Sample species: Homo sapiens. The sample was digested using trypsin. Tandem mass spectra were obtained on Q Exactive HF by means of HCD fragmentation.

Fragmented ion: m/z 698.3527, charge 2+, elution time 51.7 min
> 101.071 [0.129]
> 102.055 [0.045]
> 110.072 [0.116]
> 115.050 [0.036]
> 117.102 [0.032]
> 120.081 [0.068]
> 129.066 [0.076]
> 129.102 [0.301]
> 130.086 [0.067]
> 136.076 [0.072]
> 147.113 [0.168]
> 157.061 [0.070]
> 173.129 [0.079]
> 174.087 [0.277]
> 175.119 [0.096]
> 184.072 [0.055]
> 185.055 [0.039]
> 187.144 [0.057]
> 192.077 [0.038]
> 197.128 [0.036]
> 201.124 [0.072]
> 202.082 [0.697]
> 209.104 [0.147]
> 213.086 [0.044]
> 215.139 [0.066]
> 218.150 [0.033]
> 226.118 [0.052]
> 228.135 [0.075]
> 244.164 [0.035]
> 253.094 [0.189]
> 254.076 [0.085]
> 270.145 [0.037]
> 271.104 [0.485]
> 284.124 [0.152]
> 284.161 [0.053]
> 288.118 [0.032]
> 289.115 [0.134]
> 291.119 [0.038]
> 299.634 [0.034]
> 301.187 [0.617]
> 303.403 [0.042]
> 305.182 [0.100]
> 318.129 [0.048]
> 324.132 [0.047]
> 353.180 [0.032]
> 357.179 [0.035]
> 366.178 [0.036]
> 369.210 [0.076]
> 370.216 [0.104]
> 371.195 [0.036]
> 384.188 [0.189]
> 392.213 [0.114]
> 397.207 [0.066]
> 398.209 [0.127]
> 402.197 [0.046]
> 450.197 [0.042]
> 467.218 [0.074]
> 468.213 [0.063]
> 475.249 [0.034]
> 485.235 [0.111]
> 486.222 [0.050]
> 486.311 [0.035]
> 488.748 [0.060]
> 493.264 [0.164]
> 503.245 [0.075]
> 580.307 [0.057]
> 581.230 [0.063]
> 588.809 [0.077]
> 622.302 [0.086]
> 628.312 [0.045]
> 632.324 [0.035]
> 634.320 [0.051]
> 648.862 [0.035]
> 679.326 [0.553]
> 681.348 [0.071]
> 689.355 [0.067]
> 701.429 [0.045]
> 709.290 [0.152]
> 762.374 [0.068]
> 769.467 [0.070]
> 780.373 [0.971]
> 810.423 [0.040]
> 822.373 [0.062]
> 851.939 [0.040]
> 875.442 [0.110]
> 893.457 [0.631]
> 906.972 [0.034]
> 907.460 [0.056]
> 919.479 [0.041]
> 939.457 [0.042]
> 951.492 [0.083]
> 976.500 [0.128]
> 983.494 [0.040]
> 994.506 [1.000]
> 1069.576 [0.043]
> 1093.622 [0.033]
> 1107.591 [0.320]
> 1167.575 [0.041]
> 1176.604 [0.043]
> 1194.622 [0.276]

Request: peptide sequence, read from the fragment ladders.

The precursor sits at m/z 698.3527 with charge 2+, so the neutral mass is 1394.691 Da.

y ladder (C-terminus first), start = water + proton (19.018):
y1 147.113: +128.095 = K
y2 218.150: +71.037 = A
y3 305.182: +87.032 = S
y4 392.213: +87.031 = S
y5 493.264: +101.051 = T
y6 622.302: +129.038 = E
y7 679.326: +57.024 = G
y8 780.373: +101.047 = T
y9 893.457: +113.084 = L/I
y10 994.506: +101.049 = T
y11 1107.591: +113.085 = L/I
y12 1194.622: +87.031 = S
Interval from the last y ion to the full peptide (MH+): 201.08 = a gap consistent with N + S

b ladder, read from the N-terminal end, beginning with a proton (1.007):
b2 202.082: +201.075 = a gap consistent with N + S
b3 289.115: +87.033 = S
b4 402.197: +113.082 = L/I
b5 503.245: +101.048 = T

These singly charged ions give only part of the sequence: <gap 201.075>SLTLTGETSSAK. Each L may be isoleucine.

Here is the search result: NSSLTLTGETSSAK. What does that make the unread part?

NS accounts for the 201.075 gap (calc. 201.075).
Whole peptide: calculated 1394.689 Da, measured 1394.691.

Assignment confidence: high
Peak identities: 102.055: Imm-E, 129.102: y1-H2O, 130.086: y1-NH3, 147.113: y1, 174.087: a2, 184.072: b2-H2O, 185.055: b2-NH3, 187.144: internal LT-CO, 197.128: internal LT-H2O, 201.124: y2-NH3, 202.082: b2, 215.139: internal LT, 218.150: y2, 271.104: b3-H2O, 288.118: internal TGE, 289.115: b3, 305.182: y3, 318.129: internal ETS, 384.188: b4-H2O, 392.213: y4, 402.197: b4, 475.249: y5-H2O, 485.235: b5-H2O, 486.222: b5-NH3, 488.748: y10-H2O++, 493.264: y5, 503.245: b5, 588.809: y12-H2O++, 622.302: y6, 632.324: y13-H2O++, 679.326: y7, 780.373: y8, 875.442: y9-H2O, 893.457: y9, 976.500: y10-H2O, 994.506: y10, 1107.591: y11, 1176.604: y12-H2O, 1194.622: y12